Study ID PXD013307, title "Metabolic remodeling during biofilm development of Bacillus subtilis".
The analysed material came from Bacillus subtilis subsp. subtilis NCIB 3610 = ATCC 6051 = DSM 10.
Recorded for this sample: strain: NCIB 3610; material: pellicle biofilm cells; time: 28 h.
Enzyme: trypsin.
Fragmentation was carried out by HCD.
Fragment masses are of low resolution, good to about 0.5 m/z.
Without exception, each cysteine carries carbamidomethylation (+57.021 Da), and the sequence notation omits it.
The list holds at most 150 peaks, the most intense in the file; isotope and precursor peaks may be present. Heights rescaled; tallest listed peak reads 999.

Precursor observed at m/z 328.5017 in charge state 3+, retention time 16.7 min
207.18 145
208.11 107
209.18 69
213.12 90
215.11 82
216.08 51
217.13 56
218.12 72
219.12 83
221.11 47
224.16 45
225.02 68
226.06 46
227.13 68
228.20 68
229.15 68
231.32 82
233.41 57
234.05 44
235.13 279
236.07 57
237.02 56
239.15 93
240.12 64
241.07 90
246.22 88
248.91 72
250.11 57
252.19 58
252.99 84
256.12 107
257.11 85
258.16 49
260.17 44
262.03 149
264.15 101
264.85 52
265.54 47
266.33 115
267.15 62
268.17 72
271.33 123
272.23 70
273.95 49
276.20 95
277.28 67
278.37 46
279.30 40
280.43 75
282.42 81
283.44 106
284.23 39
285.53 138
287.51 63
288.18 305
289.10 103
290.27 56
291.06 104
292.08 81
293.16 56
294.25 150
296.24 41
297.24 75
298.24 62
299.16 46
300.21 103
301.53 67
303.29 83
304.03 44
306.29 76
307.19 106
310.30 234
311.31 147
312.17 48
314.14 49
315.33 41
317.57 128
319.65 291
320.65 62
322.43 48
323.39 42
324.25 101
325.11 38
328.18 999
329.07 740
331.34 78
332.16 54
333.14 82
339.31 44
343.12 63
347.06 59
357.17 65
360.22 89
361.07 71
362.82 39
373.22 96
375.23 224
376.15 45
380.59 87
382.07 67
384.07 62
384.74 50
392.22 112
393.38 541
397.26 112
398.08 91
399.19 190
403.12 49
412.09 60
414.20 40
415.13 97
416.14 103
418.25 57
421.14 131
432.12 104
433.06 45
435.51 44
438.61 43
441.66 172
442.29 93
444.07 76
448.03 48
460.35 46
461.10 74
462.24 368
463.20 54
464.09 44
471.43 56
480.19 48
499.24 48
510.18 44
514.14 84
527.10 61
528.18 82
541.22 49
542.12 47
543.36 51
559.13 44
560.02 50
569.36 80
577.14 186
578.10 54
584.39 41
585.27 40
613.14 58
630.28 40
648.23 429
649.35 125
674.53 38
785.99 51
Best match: TPHADSSIR
Reliability: 99%
Modifications: none
Formula: C40H66N14O15
Theoretical neutral mass: 982.4832 Da
Precursor error: +0.1 ppm
Stretches of unproven order: I8-R9
What each peak is:
y2 288.18
b6-H2O++ 296.24
y3 375.23
y3 iso1 376.15
y7++ 393.38
y8++ 441.66
y4 462.24
y4 iso1 463.20
y5 577.14
y5 iso1 578.10
y6-H2O 630.28
y6 648.23
y6 iso1 649.35